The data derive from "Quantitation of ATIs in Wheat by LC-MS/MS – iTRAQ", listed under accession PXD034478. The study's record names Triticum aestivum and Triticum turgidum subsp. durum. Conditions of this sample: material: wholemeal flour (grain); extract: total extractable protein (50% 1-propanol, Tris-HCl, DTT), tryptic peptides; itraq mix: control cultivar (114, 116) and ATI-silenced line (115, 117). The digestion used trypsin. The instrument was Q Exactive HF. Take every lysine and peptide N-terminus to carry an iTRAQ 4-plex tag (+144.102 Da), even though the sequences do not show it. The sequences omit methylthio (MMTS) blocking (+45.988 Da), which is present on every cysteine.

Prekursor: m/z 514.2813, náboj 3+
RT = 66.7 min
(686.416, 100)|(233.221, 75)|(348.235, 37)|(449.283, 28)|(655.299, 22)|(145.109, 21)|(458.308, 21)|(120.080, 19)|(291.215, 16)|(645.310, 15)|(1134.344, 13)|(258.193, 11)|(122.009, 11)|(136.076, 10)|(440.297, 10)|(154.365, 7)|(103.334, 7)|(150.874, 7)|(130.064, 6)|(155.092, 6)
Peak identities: b5 (686.416), y2 (348.235), y3 (449.283), y5 (655.299), intact tag (145.109), b3 (458.308), y1 (291.215), b1 (258.193), b3-H2O (440.297)
Sequences that fit:
* LLSLDLSGCTGK | 0.99
Modified residues: only the fixed ones
Molecular formula: C60[13C]6H117N15[15N]2O20S2
Precursor error: -1.5 ppm
Cleavages seen: 7 of 11
Observed mass: 1539.822 Da
Peptide ends: one end was not made by the enzyme
Order taken from the database: L2-S3, L4-D5, L6-S7, G8-C9